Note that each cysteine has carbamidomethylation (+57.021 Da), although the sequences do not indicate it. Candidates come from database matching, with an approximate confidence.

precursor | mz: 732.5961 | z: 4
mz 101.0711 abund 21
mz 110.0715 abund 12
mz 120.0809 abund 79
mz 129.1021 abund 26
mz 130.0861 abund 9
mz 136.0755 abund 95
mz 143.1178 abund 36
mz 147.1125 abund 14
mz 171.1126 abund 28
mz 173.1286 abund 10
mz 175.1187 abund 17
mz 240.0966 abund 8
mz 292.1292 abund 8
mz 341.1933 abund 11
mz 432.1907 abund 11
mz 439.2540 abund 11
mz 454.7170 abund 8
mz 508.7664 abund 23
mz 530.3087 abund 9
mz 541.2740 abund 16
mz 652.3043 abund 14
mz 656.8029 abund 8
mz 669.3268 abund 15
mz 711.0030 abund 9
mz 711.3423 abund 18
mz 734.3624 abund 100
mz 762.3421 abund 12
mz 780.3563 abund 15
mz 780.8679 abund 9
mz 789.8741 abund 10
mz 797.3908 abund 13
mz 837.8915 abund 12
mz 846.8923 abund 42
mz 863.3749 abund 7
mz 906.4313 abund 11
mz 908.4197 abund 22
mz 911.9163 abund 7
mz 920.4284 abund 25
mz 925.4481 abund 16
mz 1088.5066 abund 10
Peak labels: 147.1125 y1 +K, 341.1933 y3 +GH, 541.2740 y5 +AE, 669.3268 y6 +Q, 797.3908 y7 +Q, 925.4481 y8 +Q, 1088.5066 y9 +Y, 171.1126 b2 +AV, 789.8741 b14++, 846.8923 b15++ +N, 920.4284 b16++ +F, 711.0030 b18+++ +YQ, 129.1021 y1-H2O, 130.0861 y1-NH3, 652.3043 y6-NH3, 780.3563 y7-NH3, 908.4197 y8-NH3, 454.7170 y8-NH3++, 780.8679 b14-H2O++, 837.8915 b15-H2O++, 911.9163 b16-NH3++, 143.1178 a2, 292.1292 internal YQ, 101.0711 immonium Q, 110.0715 immonium H, 120.0809 immonium F, 136.0755 immonium Y, 711.3423 b18+++ isotope
Suggested sequence: AVETKDERFEQSASNFYQQQAEGHK
Conf.: fairly high
Chemical formula: C125H187N37O45
Calculated monoisotopic mass: 2926.3482 Da
Precursor mass error: +2.4 ppm
Share of listed intensity explained: 73%
Protein match: Bridging integrator 2 (BIN2, Q9UBW5)
Taxon: Homo sapiens
Residues the ladder does not order: A1-V2, E3-S14, A21-E22, G23-H24

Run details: The origin of the sample is Homo sapiens. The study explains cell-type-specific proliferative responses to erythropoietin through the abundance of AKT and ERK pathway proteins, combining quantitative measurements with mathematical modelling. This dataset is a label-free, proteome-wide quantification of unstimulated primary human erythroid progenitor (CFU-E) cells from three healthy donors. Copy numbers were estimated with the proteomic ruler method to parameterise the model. The sample: strain: primary erythroid progenitor (CFU-E) cells; material: whole cell lysate; clinical group: healthy donor; treatment: unstimulated, growth factor deprived; method: label-free LC-MS/MS, Q Exactive. The digestion used trypsin. Precursor fragmentation: HCD.